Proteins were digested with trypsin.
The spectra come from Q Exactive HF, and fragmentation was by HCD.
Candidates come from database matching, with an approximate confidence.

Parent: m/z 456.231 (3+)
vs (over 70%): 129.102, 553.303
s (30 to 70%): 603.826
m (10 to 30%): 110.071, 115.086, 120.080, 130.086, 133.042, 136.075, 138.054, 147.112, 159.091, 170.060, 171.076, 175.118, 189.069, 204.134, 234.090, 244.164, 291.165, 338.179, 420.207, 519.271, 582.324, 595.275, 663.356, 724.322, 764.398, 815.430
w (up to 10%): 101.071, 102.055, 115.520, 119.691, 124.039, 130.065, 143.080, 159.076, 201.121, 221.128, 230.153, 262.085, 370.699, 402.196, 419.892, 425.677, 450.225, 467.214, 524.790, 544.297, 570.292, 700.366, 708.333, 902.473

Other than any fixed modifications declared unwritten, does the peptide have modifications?
Yes, list carbamidomethylation on C1.

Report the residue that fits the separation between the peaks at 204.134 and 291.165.
The spacing of 87.031 matches serine (S), whose residue mass is 87.032.

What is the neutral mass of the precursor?
The value is 1365.671 Da, the product of (m/z − 1.00728) and 3.

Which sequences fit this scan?
C(cam)TGYRPIVESGK, 0.99

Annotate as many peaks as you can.
102.06 = imm E | 129.10 = y1-H2O | 130.09 = y1-NH3 | 133.04 = a1 | 136.08 = imm Y | 147.11 = y1 | 159.08 = int TG | 204.13 = y2 | 234.09 = a2 | 262.09 = b2 | 291.17 = y3 | 402.20 = y4-H2O | 420.21 = y4 | 450.23 = prec-H2O+++ | 519.27 = y5 | 524.79 = y9++ | 544.30 = y10-H2O++ | 553.30 = y10++ | 603.83 = y11++

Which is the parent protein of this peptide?
Aldehyde oxidase 4 (Aox4, Q3TYQ9, Mus musculus), residues 154 to 165 (other genes whose proteins hold it: 1).

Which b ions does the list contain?
b2.